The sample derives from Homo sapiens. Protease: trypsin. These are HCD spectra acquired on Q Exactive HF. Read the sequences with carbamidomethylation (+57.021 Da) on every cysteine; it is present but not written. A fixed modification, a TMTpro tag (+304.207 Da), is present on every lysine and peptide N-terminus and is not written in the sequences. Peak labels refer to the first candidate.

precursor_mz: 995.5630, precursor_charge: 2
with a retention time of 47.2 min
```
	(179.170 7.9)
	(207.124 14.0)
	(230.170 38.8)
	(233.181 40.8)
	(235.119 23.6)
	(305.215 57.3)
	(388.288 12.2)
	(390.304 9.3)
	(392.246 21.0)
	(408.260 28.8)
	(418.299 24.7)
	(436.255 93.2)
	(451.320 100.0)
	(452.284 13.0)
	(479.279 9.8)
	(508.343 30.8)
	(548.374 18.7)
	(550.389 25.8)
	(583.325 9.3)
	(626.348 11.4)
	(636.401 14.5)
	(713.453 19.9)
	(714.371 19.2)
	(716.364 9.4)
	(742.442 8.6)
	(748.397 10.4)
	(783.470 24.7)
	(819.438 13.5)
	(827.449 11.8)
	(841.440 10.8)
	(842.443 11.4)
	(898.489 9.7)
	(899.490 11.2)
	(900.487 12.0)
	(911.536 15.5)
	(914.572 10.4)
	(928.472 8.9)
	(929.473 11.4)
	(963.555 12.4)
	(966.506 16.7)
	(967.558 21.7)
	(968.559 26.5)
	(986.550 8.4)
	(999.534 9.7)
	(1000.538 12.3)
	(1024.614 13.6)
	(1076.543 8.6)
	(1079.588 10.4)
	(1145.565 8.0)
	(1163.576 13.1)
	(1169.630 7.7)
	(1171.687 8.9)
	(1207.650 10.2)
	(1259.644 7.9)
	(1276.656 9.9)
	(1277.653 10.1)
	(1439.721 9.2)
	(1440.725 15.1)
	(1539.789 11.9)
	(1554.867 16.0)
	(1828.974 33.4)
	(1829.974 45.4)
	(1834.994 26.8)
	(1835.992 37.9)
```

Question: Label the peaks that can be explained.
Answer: 451.320: y1, 508.343: y2, 636.401: y3, 783.470: y4, 911.536: y5, 1024.614: y6, 1171.687: y7, 1554.867: y11, 436.255: b1, 748.397: b4, 819.438: b5, 966.506: b6, 1079.588: b7, 1207.650: b8, 1539.789: b11, 408.260: a1, 986.550: parent-H2O 2+, 305.215: intact tag

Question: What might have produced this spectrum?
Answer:
1. MPSQAFLQFQGK [99%]

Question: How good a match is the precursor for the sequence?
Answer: The calculated value is m/z 995.5574, and the resulting error is +5.6 ppm.

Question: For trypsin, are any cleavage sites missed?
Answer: Missed sites: 0.

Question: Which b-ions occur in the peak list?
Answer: b1, b4, b5, b6, b7, b8 and b11.

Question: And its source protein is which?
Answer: Ral GTPase-activating protein subunit alpha-1 (RALGAPA1, Q6GYQ0), residues 596 to 607.